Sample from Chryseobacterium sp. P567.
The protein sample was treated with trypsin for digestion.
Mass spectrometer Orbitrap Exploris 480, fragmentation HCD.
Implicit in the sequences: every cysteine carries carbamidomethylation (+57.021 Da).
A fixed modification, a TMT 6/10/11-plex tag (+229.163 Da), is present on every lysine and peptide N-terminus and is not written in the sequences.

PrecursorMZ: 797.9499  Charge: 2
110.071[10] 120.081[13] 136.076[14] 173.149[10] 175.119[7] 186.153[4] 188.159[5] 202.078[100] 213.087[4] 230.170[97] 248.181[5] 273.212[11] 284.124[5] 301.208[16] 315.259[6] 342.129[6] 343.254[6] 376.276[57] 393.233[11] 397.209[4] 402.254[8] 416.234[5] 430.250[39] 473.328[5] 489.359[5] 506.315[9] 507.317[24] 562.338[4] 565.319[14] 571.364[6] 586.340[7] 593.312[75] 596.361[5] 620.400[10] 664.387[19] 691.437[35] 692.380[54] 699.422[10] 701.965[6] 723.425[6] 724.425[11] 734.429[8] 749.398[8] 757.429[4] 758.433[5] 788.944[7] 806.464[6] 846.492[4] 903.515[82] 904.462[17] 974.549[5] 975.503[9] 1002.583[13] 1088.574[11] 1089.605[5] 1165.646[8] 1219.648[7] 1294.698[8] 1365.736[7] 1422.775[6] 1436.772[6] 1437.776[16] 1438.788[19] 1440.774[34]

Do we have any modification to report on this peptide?
Nope.

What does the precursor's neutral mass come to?
With 1.00728 as the proton mass, (m/z − 1.00728) × 2 = 1593.885 Da.

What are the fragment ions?
376.276 [y1] | 507.317 [y2] | 620.400 [y3] | 691.437 [y4] | 806.464 [y5] | 903.515 [y6] | 1002.583 [y7] | 1165.646 [y8] | 1294.698 [y9] | 301.208 [b1] | 430.250 [b2] | 593.312 [b3] | 692.380 [b4] | 904.462 [b6] | 975.503 [b7] | 1088.574 [b8] | 273.212 [a1] | 402.254 [a2] | 565.319 [a3] | 664.387 [a4] | 788.944 [p-H2O++] | 213.087 [int. PD] | 284.124 [int. PDA] | 397.209 [int. PDAL] | 136.076 [imm. Y] | 230.170 [intact tag]

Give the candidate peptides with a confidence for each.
{"AEYVPDALMK": "99%"}

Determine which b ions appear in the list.
b1, b2, b3, b4, b6, b7 and b8.

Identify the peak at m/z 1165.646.
Peak m/z 1165.646 -> y8: the last 8 residues (YVPDALMK), charge 1+.

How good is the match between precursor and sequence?
Compared with the calculated m/z (797.9494), the error amounts to +0.6 ppm.